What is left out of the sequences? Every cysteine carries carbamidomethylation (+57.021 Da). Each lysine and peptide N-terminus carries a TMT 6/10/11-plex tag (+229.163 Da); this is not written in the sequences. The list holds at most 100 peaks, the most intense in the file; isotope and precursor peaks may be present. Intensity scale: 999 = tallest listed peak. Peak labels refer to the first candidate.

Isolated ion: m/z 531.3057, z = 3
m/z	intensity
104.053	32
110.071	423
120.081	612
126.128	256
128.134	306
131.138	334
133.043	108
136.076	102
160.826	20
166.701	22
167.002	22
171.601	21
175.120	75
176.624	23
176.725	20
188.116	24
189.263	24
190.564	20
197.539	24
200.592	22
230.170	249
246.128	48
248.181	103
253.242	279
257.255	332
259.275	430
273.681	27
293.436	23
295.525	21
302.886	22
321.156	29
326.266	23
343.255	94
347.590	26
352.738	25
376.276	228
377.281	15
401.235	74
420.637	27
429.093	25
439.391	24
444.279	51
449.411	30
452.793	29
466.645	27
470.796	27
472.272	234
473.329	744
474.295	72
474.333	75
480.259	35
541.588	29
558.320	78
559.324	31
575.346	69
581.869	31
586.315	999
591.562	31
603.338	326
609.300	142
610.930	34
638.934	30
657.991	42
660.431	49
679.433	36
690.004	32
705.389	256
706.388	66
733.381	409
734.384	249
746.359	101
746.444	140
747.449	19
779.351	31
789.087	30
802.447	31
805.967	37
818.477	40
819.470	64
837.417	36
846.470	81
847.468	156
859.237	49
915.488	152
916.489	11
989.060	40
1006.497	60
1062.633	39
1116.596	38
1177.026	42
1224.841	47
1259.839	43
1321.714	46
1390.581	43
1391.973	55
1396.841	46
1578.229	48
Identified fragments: 376.276 -> y1, 473.329 -> y2, 746.444 -> y4, 401.235 -> b3, 472.272 -> b4, 586.315 -> b5, 733.381 -> b6, 846.470 -> b7, 1006.497 -> b8, 444.279 -> a4, 558.320 -> a5, 705.389 -> a6, 818.477 -> a7, 120.081 -> F immonium, 133.043 -> C(cam) immonium, 230.170 -> whole tag, 126.128 -> tag reporter, 128.134 -> tag reporter, 131.138 -> tag reporter, 377.281 -> y1 isotope, 474.333 -> y2 isotope, 559.324 -> a5 isotope, 706.388 -> a6 isotope, 747.449 -> y4 isotope
Peptide candidates: {"GGGANFLCLPK": "99%"}
Modifications: only the fixed ones; Monoisotopic mass: 1590.8958 Da; Error: -0.3 ppm; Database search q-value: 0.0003; Precursor neutral mass: 1590.895 Da; Residues whose order the peaks leave open: G1-G3
Probably co-isolated: LMEMIHEAAYR, 3+, precursor 531.61. Ions: 175.120 -> y1, 474.295 -> b2, 480.259 -> y4, 603.338 -> b3, 609.300 -> y5, 734.384 -> b4, 746.359 -> y6, 847.468 -> b5

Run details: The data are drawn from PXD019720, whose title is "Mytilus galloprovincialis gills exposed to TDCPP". Biological source: Mytilus galloprovincialis. Mediterranean mussels were exposed for 7 and 28 days to seawater (control), an acetone solvent control, or 10 µg/L of the flame retardant TDCPP, and their gill proteomes were compared. Gill protein pools from the six treatments were labelled with TMT 6-plex, with one pool per treatment in each of three multiplexed experiments. Each experiment was split into eight high-pH reversed-phase fractions. Conditions of this sample: run type: fraction series; material: gills; mixed conditions: control, solvent control (acetone) and TDCPP 10 µg/L at 7 and 28 days; extract: high pH reversed-phase peptide fraction; fraction: fraction 8. Enzymatic digestion was performed using trypsin. Measurements were performed with LTQ Orbitrap Elite as the instrument.